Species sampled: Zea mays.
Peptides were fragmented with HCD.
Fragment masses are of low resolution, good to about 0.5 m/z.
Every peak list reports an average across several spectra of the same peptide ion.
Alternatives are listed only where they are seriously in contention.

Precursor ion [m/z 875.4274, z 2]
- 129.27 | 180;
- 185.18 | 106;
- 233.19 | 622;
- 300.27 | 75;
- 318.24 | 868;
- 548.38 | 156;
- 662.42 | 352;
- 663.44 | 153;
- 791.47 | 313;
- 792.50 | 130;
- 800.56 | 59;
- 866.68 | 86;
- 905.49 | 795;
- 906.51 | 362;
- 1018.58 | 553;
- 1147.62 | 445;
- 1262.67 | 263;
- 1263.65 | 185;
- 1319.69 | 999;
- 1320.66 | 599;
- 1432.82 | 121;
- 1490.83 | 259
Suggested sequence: LFGLGDELNEDAMLGR
How sure: very strong, 99%
Calculated mass: 1748.8403 Da
Share of listed intensity explained: 93%
Cleavages seen: 8 of 15
Order not shown by the fragments: L1-G3, D11-R16
Marked peaks: 233.19 -> a2, 300.27 -> b3-H2O, 318.24 -> b3, 662.42 -> y6, 663.44 -> y6 13C, 791.47 -> y7, 792.50 -> y7 13C, 866.68 -> prec-H2O(2+), 905.49 -> y8, 906.51 -> y8 13C, 1018.58 -> y9, 1147.62 -> y10, 1262.67 -> y11, 1263.65 -> y11 13C, 1319.69 -> y12, 1320.66 -> y12 13C, 1432.82 -> y13, 1490.83 -> a14